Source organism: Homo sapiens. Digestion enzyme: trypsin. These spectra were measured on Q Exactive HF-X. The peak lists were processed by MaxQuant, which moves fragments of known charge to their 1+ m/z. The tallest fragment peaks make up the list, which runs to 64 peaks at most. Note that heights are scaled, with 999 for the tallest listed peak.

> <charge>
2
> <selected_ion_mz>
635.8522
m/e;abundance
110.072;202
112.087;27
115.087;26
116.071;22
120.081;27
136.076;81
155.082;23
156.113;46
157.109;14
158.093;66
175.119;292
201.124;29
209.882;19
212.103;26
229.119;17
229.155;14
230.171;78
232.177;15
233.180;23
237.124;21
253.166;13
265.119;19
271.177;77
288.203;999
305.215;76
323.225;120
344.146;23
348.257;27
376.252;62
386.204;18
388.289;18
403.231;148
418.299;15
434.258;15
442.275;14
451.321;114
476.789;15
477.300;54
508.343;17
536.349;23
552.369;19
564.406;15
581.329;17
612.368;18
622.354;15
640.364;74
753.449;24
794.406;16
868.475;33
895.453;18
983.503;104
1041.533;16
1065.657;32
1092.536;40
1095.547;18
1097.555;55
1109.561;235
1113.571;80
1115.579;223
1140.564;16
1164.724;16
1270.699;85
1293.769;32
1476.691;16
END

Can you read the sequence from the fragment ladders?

With a charge of 2+, the precursor at m/z 635.8522 amounts to 1269.690 Da as a neutral molecule.

y fragments, read from the C-terminus, starting with one water and one proton (19.018):
y1 175.119: +156.101 = R
y2 288.203: +113.084 = L/I
y3 403.231: +115.028 = D
y? 794.406: +391.175 = a stretch of undetermined residues
y? 895.453: +101.047 = T
Remaining mass between the last y ion and MH+: 375.24 = A with the terminal +304.21

With a proton (1.007) as the starting point, the b ladder from the N-terminus reads:
b1 376.252: +375.245 = A with the terminal +304.21
b2 477.300: +101.048 = T
b3 640.364: +163.064 = Y
b4 753.449: +113.085 = L/I
b5 868.475: +115.026 = D
b6 983.503: +115.028 = D
Subtract the last b ion from the whole peptide (MH+, less water): 269.18 = a gap, perhaps L/I + R

Matched peptide: (tmtpro)-ATYLDDLR. Calculated mass: 1269.689 Da. Caveat: nothing in these steps tells L from I.

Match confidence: 99%
Assigned peaks: [(112.09, "immonium R-NH3"), (136.08, "immonium Y"), (157.11, "y1-H2O"), (158.09, "y1-NH3"), (175.12, "y1"), (201.12, "int LD-CO"), (229.12, "int LD"), (237.12, "int TY-CO"), (265.12, "int TY"), (271.18, "y2-NH3"), (288.20, "y2"), (305.22, "cleaved tag"), (344.15, "int LDD"), (348.26, "a1"), (376.25, "b1"), (386.20, "y3-NH3"), (403.23, "y3"), (477.30, "b2"), (612.37, "a3"), (622.35, "b3-H2O"), (640.36, "b3"), (753.45, "b4"), (794.41, "y6"), (868.48, "b5"), (895.45, "y7"), (983.50, "b6"), (1270.70, "precursor")]